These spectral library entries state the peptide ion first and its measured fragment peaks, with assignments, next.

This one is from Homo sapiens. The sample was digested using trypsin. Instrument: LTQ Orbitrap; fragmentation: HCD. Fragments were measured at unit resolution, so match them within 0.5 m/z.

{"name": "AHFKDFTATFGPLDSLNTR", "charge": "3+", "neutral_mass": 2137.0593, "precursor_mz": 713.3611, "mzs": [201.10,209.07,221.13,235.07,247.07,249.10,276.12,292.17,356.15,357.16,373.21,390.17,391.22,397.24,398.08,405.19,410.22,437.20,439.31,449.19,458.18,474.31,498.23,503.24,532.26,555.30,563.26,565.09,568.28,583.29,590.30,591.36,599.17,603.35,614.25,622.27,677.27,688.31,695.35,696.40,705.31,706.42,731.35,732.41,763.47,792.38,818.42,819.40,829.44,844.46,845.43,904.33,915.49,916.50,917.43,968.44,972.48,973.50,1007.52,1008.50,1119.55,1135.57,1136.60,1220.62], "intensities": [9.2,26.2,17.2,10.2,10.1,10.9,8.9,31.3,18.0,12.6,10.1,8.4,9.2,13.2,7.9,8.3,8.3,8.1,10.6,8.7,22.3,9.4,9.5,14.6,8.0,12.7,8.8,9.7,20.0,13.1,43.7,15.1,9.6,9.1,8.4,8.4,8.2,8.6,9.5,10.5,53.9,12.2,33.5,10.1,10.2,8.8,27.7,15.0,8.7,55.0,15.8,9.5,52.3,19.8,12.5,8.8,44.7,18.1,100.0,35.4,9.2,15.9,14.0,8.0], "label": ["","b2","","","","","y2","","b3","","","y3","","","","","","","","","y8++","","","y4","","","","","","","y5","y5 isotope","b5","b11-H2O++","","","","","","","y6","y6 isotope","","","","","y7","y7 isotope","b7-H2O","","","","y8","y8 isotope","","","y9","y9 isotope","","","y10","","","y11"]}
Probability: 0.99